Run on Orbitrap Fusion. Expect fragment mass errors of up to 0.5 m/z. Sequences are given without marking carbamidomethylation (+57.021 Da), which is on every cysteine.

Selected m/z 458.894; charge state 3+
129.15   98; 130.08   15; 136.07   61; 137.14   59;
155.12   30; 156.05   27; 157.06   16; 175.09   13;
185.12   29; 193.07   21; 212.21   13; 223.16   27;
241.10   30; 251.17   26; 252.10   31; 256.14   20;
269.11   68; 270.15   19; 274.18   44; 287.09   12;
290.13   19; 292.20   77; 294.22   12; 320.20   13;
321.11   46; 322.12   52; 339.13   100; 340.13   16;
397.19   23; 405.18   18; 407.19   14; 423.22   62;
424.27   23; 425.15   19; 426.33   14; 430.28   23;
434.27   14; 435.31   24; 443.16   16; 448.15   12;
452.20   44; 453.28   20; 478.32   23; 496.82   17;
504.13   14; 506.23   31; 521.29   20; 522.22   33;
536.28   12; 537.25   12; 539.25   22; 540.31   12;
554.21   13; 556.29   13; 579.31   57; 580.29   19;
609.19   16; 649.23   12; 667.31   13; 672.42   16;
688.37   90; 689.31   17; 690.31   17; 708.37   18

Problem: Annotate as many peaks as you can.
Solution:
| m/z | ion |
|---|---|
| 155.12 | y1 |
| 274.18 | y2-H2O |
| 292.20 | y2 |
| 321.11 | b3-H2O |
| 322.12 | b3-NH3 |
| 339.13 | b3 |
| 405.18 | y3-H2O |
| 423.22 | y3 |
| 424.27 | y3 iso1 |
| 452.20 | b4 |
| 521.29 | b5-H2O |
| 522.22 | y4 |
| 539.25 | b5 |
| 579.31 | y5 |
| 580.29 | y5 iso1 |
| 667.31 | b6 |
| 708.37 | y6 |

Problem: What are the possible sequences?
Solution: SNHISQEGVMHK[+8.0142]
Assignment confidence: 99%

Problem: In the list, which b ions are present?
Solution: b3, b4, b5 and b6.

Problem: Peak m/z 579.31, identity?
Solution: m/z 579.31: y5, the last 5 residues (GVMHK), charge 1+.